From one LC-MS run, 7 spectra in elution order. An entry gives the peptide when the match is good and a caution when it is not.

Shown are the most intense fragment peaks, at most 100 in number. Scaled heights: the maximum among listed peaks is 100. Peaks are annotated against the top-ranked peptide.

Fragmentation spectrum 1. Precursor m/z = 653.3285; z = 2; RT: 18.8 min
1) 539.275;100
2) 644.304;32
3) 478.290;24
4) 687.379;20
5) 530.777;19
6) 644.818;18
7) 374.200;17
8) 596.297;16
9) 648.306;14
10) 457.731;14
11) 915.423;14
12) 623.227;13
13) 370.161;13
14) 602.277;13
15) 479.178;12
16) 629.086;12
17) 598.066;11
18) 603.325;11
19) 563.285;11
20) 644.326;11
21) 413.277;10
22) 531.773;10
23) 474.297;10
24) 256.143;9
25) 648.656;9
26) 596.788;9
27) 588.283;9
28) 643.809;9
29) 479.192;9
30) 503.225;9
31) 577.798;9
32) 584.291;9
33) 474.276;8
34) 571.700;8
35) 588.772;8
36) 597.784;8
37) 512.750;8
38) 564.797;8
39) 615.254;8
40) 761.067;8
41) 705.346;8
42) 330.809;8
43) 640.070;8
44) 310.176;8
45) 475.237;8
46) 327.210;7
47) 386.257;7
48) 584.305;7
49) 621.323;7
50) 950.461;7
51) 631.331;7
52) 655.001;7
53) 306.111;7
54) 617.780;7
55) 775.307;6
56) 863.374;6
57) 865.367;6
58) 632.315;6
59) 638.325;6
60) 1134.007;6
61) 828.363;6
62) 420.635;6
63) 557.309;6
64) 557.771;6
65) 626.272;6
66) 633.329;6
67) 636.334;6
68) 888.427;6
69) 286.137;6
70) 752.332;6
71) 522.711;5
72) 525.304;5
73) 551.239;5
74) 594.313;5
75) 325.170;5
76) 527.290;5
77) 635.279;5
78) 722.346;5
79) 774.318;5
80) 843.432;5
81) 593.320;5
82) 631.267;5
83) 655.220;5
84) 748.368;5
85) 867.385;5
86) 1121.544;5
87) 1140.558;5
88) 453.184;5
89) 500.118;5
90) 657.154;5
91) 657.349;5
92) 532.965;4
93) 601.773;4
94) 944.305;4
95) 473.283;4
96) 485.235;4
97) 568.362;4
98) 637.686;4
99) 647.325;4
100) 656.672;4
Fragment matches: 475.24 [y7 2+] | 478.29 [y3] | 485.24 [b4] | 539.28 [y8 2+] | 557.77 [b9-NH3 2+] | 584.31 [b5] | 588.28 [y9-NH3 2+] | 593.32 [y4] | 596.79 [y9 2+] | 644.33 [precursor-H2O 2+] | 644.82 [precursor-NH3 2+] | 722.35 [y5] | 828.36 [b7]
Peptide: LDQQVEDFRR (prob. 70%) / none of these (prob. 30%)

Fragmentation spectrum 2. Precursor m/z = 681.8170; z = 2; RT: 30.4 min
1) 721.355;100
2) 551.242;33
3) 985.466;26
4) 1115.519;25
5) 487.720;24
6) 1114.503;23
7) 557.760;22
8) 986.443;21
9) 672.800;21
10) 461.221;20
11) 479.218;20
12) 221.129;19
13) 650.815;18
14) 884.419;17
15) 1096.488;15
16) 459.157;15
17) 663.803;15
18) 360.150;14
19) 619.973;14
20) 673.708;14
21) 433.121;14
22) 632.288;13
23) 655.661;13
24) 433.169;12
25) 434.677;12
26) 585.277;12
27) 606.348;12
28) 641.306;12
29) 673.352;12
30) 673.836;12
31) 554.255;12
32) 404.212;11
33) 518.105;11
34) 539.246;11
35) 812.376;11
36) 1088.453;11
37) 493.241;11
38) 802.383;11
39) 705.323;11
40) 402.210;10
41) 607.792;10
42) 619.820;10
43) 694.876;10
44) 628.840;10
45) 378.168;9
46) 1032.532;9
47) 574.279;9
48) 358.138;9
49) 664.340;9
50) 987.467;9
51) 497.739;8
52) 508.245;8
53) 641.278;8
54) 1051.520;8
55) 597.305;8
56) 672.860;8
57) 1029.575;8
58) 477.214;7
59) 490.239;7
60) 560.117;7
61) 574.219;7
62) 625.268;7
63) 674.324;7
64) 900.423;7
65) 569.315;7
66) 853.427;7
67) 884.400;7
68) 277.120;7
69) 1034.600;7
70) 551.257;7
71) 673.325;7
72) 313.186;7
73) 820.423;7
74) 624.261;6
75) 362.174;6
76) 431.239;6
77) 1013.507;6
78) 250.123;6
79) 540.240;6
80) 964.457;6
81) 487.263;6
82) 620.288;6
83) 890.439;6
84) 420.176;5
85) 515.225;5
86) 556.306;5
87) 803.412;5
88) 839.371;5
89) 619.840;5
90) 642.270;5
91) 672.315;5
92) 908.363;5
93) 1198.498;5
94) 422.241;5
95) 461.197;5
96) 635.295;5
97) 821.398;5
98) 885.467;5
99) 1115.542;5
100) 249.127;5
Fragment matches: none
Peptide: no confident match

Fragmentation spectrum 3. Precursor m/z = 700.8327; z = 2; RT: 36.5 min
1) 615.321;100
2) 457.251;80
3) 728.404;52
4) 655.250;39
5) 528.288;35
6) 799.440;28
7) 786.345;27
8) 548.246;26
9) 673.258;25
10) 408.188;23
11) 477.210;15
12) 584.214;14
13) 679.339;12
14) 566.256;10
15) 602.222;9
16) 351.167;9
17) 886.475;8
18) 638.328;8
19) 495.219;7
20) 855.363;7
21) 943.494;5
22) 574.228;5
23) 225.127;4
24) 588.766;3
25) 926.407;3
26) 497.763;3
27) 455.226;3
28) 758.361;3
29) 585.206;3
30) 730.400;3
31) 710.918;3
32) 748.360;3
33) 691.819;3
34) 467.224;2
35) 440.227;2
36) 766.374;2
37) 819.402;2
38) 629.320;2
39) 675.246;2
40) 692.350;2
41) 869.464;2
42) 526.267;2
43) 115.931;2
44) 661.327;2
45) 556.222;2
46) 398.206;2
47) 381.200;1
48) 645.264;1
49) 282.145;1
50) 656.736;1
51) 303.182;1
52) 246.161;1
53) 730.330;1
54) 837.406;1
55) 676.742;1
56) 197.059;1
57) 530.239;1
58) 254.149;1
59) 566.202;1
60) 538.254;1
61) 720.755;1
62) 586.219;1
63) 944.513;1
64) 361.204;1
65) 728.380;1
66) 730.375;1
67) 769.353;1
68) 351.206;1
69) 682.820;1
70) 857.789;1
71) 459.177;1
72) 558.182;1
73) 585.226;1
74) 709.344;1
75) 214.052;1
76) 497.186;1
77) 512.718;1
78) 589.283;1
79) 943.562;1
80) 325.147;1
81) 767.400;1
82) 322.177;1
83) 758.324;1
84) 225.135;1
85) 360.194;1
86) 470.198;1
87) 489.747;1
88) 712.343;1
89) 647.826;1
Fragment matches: none
Peptide: unidentified

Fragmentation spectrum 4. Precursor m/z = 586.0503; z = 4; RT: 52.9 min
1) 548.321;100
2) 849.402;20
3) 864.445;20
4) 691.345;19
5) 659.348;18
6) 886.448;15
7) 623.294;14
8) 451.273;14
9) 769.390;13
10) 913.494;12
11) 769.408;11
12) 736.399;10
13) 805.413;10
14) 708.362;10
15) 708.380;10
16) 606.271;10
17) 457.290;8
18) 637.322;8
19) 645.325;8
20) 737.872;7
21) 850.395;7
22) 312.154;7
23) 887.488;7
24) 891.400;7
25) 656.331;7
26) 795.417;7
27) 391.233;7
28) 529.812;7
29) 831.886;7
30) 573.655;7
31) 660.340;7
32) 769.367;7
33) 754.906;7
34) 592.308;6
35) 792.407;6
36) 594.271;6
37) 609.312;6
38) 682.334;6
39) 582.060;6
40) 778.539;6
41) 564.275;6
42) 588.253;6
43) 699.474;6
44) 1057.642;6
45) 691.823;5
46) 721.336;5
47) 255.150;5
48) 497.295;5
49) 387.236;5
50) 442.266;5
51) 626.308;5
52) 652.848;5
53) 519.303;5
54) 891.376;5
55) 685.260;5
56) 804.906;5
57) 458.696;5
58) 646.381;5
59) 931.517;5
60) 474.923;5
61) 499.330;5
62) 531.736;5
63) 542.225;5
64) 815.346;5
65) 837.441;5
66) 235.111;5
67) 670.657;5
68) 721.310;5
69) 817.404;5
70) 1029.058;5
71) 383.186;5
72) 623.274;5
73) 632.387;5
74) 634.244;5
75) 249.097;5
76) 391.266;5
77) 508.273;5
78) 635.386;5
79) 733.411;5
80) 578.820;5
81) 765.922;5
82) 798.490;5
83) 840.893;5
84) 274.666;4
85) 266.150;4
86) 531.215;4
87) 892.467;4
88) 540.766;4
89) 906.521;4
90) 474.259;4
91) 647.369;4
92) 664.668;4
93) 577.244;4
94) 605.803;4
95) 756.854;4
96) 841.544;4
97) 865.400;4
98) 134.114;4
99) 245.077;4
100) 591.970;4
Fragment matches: none
Peptide: unknown

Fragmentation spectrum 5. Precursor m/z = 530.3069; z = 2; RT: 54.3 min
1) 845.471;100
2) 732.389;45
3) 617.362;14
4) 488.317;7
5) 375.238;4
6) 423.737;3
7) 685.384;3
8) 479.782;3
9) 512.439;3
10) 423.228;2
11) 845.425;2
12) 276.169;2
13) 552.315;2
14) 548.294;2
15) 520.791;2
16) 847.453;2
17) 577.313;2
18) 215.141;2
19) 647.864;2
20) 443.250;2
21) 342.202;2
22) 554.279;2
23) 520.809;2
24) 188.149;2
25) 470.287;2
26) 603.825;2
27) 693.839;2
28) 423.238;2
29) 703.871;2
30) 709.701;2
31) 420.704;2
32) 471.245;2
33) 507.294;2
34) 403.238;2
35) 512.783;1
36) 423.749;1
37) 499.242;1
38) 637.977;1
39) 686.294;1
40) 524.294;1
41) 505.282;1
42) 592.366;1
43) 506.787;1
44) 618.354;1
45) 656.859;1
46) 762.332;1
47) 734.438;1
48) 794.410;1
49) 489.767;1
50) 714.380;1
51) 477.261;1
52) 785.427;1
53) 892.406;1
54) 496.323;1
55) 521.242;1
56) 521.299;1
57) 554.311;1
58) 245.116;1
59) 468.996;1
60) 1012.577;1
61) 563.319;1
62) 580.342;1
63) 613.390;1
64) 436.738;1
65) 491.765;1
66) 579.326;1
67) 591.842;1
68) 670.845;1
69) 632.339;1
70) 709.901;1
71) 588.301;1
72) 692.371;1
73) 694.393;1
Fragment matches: 215.14 [b2] | 276.17 [y2] | 342.20 [ILD internal] | 375.24 [y3] | 423.24 [y7 2+] | 443.25 [b4] | 471.25 [ILDE internal] | 479.78 [y8 2+] | 488.32 [y4] | 521.30 [precursor-H2O 2+] | 554.28 [b5-H2O] | 617.36 [y5] | 685.38 [b6] | 714.38 [y6-H2O] | 732.39 [y6] | 845.47 [y7]
Peptide: TILDELVTR (prob. 98%)
Modified residues: none | Explained intensity: 69% | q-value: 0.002 | Residues whose order the peaks leave open: T8-R9

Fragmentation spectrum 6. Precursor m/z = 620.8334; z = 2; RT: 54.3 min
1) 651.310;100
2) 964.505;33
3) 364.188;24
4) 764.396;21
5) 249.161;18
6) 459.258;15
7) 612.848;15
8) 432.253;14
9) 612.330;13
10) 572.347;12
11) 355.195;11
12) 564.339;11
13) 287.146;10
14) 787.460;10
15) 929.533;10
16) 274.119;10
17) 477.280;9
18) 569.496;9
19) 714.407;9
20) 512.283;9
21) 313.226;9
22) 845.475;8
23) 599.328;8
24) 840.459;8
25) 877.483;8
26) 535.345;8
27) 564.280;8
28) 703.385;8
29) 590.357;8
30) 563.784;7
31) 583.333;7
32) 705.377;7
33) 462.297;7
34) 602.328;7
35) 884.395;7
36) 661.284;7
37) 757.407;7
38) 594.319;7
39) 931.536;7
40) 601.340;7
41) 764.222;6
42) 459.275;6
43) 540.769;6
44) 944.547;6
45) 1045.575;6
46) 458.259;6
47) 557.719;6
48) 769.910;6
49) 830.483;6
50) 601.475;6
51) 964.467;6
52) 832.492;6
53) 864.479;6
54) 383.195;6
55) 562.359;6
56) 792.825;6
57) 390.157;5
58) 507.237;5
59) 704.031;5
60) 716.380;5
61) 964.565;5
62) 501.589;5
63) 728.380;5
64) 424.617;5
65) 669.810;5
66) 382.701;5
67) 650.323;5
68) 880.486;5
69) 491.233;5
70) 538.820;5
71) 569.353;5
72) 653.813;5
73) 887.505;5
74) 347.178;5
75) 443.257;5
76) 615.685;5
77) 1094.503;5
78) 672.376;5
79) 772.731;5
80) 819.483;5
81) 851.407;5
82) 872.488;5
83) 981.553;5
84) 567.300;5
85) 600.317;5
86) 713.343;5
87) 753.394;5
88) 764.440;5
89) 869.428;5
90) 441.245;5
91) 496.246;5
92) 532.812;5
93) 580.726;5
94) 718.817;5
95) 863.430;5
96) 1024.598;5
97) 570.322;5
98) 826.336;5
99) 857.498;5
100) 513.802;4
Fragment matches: none
Peptide: unknown

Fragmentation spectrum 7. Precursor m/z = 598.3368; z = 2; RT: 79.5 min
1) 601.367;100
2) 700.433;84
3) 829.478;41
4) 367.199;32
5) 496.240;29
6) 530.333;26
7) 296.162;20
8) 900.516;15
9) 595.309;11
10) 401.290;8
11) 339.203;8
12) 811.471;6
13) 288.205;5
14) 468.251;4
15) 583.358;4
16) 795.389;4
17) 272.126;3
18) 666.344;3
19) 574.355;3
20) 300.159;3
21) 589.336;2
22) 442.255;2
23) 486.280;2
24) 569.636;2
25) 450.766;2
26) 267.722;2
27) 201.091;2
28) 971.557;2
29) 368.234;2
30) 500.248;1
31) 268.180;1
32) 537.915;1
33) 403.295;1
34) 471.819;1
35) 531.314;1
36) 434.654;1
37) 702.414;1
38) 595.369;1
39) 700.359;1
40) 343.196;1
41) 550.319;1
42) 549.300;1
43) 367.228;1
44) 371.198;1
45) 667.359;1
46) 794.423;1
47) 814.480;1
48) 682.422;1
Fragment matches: none
Peptide: not identified

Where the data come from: The sample derives from Bos taurus. The study examines the gut microbiome of a herd of rewilded cattle foraging on forest plants, grasses and seaweeds, using metagenomics, metaproteomics and plant DNA sequencing. Faecal samples from one collection period were analysed by metaproteomics to see which forages are digested and how microbial functions look. Recorded for this sample: material: feces; setting: rewilded free-ranging herd, forest and coastal foraging; extract: microbial cell protein, in-gel tryptic digest. The proteins underwent trypsin digestion. The spectra were recorded on timsTOF Pro.